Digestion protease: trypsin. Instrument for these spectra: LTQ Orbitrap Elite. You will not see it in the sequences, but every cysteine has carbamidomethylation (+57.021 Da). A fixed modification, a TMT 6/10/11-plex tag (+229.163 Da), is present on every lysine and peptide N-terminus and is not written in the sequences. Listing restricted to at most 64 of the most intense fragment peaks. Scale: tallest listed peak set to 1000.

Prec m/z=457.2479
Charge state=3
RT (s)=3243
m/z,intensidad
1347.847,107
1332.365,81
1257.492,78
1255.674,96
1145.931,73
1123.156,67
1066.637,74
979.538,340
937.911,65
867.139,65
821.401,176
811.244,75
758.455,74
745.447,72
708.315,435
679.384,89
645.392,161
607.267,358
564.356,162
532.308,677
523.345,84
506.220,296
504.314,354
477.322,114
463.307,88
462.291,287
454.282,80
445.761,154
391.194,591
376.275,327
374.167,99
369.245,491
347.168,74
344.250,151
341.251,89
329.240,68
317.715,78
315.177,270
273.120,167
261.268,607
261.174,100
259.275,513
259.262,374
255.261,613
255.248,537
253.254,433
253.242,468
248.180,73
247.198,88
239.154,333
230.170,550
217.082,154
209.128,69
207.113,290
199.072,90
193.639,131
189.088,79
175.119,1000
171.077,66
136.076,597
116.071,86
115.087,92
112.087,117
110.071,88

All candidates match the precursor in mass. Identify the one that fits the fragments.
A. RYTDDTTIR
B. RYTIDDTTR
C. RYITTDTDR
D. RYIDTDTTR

Which one? C, RYITTDTDR. Per candidate, the matched b and y ions number 3 for A, 4 for B, 8 for C and 4 for D.

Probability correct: 99%
Fragment assignments: 112.087 is R-NH3 immonium; 136.076 is Y immonium; 175.119 is y1; 193.639 is b1 2+; 230.170 is cleaved tag; 273.120 is y2-NH3; 374.167 is y3-NH3; 391.194 is y3; 506.220 is y4; 532.308 is b2-NH3; 607.267 is y5; 645.392 is b3-NH3; 708.315 is y6; 821.401 is y7; 979.538 is b6